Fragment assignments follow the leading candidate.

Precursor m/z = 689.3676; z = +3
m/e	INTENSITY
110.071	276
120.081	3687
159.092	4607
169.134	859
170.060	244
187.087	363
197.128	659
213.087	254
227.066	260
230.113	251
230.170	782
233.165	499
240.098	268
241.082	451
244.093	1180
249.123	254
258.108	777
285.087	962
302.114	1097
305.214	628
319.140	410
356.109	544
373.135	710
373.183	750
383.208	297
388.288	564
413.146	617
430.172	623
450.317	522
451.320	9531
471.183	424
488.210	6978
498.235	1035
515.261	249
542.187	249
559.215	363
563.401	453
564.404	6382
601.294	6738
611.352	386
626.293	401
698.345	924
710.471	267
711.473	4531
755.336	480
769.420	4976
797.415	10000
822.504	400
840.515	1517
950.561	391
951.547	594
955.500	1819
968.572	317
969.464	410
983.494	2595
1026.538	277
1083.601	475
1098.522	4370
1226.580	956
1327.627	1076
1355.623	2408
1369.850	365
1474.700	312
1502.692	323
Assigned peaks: 120.081 [Imm-F], 159.092 [Imm-W], 169.134 [int PV-CO], 197.128 [int PV], 230.113 [int QE-CO], 240.098 [int QE-H2O], 244.093 [int DQ], 258.108 [int QE], 302.114 [int WD], 305.214 [intact tag], 373.135 [int DQE], 373.183 [b_3], 383.208 [int PVW], 430.172 [int WDQ], 451.320 [y_1], 471.183 [b_4-NH3], 488.210 [b_4], 498.235 [int PVWD], 559.215 [int WDQE], 564.404 [y_2], 601.294 [b_5], 626.293 [int PVWDQ], 698.345 [b_6], 711.473 [y_3], 755.336 [int PVWDQE], 769.420 [a_7], 797.415 [b_7], 822.504 [y_4-H2O], 840.515 [y_4], 950.561 [y_5-H2O], 951.547 [y_5-NH3], 955.500 [y_13 2+], 968.572 [y_5], 983.494 [b_8], 1083.601 [y_6], 1098.522 [b_9], 1226.580 [b_10], 1327.627 [a_11], 1355.623 [b_11], 1474.700 [a_12], 1502.692 [b_12]
Match: RTDDIPVWDQEFLK[TMTpro] (99%)
Molecular formula: C88[13C]7H145N21[15N]2O28; Error: +0.2 ppm; Bonds covered: 12 of 13; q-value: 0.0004; Neutral mass: 2065.081 Da

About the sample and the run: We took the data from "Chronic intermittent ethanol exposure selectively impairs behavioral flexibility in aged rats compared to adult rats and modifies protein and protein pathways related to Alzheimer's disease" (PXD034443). The sample derives from Rattus norvegicus. Sample details: material: hippocampus; time: young adult (8 weeks old at start); tmt mix: ethanol gavage and water gavage rats; fraction: 15. The digesting enzyme was trypsin. Recorded on Q Exactive HF.